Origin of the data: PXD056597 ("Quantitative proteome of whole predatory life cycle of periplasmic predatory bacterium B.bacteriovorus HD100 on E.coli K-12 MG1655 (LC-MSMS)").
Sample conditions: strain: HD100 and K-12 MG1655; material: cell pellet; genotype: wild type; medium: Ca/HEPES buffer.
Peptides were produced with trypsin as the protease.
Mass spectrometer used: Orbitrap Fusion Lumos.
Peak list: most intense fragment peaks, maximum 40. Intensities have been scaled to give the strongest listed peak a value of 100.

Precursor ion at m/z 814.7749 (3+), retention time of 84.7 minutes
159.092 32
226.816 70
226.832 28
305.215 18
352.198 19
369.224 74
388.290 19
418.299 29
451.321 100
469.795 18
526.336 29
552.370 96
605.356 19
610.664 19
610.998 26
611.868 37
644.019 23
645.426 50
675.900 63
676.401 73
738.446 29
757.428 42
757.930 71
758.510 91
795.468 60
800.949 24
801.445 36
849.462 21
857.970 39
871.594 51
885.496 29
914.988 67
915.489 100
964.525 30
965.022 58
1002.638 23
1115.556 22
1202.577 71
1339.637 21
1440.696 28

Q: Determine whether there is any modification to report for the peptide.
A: Yes. To be listed: a TMTpro tag on the N-terminus.

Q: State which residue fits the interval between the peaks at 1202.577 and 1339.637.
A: Here the gap is 137.060, a match for histidine (H) with its residue mass of 137.059.

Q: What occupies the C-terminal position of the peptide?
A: Arginine, written R.

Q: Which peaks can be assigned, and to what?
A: y3 +PPR at 369.224, y8 at 885.496, y10 +DD at 1115.556, y11 +S at 1202.577, y12 +H at 1339.637, y13 +T at 1440.696, b1 +[TMTpro]-L at 418.299, b4 +IGG at 645.426, b5 +L at 758.510, b6 +I at 871.594, b7 +M at 1002.638, y3-17 at 352.198, b9-18^2+ at 611.868, whole tag at 305.215

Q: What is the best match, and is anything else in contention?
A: [TMTpro]-LIGGLIMTHSDDNGFVVPPR
Probability correct: 0.99

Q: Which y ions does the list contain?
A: y3, y8, y10, y11, y12 and y13.